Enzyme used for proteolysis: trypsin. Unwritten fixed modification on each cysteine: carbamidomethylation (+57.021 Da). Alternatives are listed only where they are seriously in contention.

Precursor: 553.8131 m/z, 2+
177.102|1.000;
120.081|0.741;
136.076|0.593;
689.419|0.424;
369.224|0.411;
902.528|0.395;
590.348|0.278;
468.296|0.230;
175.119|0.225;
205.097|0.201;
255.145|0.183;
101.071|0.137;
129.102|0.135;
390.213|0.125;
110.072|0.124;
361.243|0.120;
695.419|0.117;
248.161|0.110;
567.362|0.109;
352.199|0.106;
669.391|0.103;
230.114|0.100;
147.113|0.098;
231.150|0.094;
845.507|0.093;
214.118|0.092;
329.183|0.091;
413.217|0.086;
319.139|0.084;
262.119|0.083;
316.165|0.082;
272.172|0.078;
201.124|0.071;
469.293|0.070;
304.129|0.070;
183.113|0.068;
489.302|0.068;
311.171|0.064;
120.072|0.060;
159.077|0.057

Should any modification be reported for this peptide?
No reportable modification.

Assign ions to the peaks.
147.113 [y1 +K] | 248.161 [y2 +T] | 361.243 [y3 +L] | 489.302 [y4 +Q] | 590.348 [y5 +T] | 689.419 [y6 +V] | 845.507 [y8 +GV] | 902.528 [y9 +G] | 205.097 [b2 +GF] | 262.119 [b3 +G] | 319.139 [b4 +G] | 129.102 [y1-H2O] | 177.102 [a2] | 183.113 [VT-H2O internal] | 201.124 [VT internal] | 214.118 [GGV internal] | 230.114 [TQ internal] | 311.171 [VTQ-H2O internal] | 329.183 [VTQ internal] | 101.071 [Q immonium] | 120.081 [F immonium]

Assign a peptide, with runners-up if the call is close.
GFGGVVTQLTK (secure)

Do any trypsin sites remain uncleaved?
Count: 0.

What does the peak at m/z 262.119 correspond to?
The ion observed at m/z 262.119 is b3. It represents the first 3 residues (GFG), charge 1+.

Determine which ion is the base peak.
m/z 177.102 corresponds to a2, i.e. the first 2 residues (GF), charge 1+, minus CO.